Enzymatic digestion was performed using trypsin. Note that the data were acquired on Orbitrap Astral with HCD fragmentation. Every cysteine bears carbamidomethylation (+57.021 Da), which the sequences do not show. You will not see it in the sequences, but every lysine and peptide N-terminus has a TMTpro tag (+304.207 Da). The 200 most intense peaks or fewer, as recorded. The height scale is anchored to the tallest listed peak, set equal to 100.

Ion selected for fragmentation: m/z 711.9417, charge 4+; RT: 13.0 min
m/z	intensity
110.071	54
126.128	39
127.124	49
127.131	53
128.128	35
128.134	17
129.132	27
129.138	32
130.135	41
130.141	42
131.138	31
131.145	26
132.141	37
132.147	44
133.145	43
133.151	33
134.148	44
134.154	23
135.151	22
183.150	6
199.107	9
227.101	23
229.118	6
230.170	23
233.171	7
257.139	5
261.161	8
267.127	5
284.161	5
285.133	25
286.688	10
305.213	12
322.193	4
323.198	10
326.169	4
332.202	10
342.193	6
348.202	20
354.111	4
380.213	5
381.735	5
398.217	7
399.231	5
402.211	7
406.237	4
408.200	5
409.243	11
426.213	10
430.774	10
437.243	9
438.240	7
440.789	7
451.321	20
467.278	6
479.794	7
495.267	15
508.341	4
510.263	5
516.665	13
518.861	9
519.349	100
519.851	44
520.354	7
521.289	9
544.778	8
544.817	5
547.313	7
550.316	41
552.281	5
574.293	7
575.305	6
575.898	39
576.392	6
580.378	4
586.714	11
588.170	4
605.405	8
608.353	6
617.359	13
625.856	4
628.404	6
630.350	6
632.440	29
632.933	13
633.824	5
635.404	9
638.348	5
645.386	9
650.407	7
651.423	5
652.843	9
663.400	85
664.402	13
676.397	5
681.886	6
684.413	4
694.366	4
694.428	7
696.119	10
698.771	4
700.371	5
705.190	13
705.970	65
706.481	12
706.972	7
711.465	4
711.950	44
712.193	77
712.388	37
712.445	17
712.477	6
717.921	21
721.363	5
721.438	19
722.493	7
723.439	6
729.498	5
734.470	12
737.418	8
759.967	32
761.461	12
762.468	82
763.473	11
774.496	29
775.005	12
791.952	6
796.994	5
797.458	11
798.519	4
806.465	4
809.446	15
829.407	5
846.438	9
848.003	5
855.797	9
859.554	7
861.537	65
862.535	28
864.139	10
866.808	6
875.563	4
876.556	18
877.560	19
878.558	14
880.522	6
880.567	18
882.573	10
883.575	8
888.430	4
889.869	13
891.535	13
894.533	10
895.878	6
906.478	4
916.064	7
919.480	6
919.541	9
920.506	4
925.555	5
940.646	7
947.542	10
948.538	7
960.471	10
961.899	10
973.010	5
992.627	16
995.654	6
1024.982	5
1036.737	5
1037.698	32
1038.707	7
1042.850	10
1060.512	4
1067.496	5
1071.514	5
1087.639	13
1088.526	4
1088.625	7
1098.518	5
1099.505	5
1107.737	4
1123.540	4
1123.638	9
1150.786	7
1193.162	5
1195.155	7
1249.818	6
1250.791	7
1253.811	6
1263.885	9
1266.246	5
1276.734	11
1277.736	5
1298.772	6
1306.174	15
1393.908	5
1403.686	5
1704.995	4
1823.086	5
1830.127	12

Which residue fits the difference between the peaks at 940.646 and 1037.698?
The two peaks differ by 97.052; this matches proline (P), residue mass 97.053.

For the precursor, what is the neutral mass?
It is 2843.738 Da, since (m/z − 1.00728) × 4 gives that value.

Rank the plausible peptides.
{"GTSIVVPEPLHFLLPGKK": "99%"}

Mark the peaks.
110.071: Imm-H, 126.128: tag reporter, 127.124: tag reporter, 127.131: tag reporter, 128.128: tag reporter, 128.134: tag reporter, 129.132: tag reporter, 129.138: tag reporter, 130.135: tag reporter, 130.141: tag reporter, 131.138: tag reporter, 131.145: tag reporter, 132.141: tag reporter, 132.147: tag reporter, 133.145: tag reporter, 133.151: tag reporter, 134.148: tag reporter, 134.154: tag reporter, 135.151: tag reporter, 199.107: internal PE-CO, 227.101: internal PE, 257.139: internal HF-CO, 261.161: internal FL, 285.133: internal HF, 305.213: cleaved tag, 326.169: internal VPE, 348.202: internal PLH, 398.217: internal LHF, 437.243: internal PEPL, 451.321: y1, 516.665: y8+++, 519.349: y4++, 519.851: y4++ M+1, 520.354: y4++ M+2, 550.316: b3, 575.898: y5++, 586.714: y10+++, 608.353: internal PLHFL, 632.440: y6++, 635.404: a4, 645.386: b4-H2O, 663.400: b4, 664.402: b4 M+1, 705.970: y7++, 711.950: p++++, 717.921: b11++, 721.363: internal PEPLHF, 721.438: internal PLHFLL, 734.470: a5, 762.468: b5, 763.473: b5 M+1, 774.496: y8++, 775.005: y8++ M+1, 848.003: b13++, 861.537: b6, 862.535: b6 M+1, 940.646: y3, 992.627: y12++, 1037.698: y4, 1038.707: y4 M+1, 1087.639: b8, 1150.786: y5, 1263.885: y6, 1393.908: y7-NH3

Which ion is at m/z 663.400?
m/z 663.400 is assigned as b4, that is, the first 4 residues (GTSI), charge 1+.